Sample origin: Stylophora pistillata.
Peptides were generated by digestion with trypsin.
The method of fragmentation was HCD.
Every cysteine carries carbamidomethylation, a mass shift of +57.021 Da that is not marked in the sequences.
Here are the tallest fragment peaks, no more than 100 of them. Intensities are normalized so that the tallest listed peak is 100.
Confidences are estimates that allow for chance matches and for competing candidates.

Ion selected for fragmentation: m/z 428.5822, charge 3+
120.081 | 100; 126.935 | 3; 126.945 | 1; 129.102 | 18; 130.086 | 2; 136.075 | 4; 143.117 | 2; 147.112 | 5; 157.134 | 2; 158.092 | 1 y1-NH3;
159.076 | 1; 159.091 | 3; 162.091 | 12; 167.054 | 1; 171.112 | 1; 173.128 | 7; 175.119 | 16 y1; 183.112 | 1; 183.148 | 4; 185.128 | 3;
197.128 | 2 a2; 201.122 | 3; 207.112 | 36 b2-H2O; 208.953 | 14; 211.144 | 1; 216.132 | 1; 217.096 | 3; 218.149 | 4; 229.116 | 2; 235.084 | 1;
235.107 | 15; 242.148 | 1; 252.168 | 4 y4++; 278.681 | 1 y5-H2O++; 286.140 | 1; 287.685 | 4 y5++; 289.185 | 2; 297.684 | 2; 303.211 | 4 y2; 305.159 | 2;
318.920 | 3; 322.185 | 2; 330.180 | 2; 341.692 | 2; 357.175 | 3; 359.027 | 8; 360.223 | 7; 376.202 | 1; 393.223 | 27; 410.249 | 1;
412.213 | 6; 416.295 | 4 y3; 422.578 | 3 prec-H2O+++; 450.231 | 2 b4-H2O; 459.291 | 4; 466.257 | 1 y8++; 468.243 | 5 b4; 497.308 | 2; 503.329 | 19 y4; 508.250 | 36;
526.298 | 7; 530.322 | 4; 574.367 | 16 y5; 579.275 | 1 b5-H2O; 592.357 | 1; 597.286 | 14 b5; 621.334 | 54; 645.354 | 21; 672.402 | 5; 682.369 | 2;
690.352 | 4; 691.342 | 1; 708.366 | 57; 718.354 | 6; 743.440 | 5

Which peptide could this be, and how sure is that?
1. [Gln->pyro-Glu]-QLKDEIASLKR (prob. 99%)

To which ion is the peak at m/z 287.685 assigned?
mz=287.685; ion=y5++; description=the last 5 residues (ASLKR), charge 2+

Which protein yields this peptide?
Uncharacterized protein (AWC38_SpisGene1473, A0A2B4SXP7), residues 1864 to 1874; number of other genes with the same peptide: 1.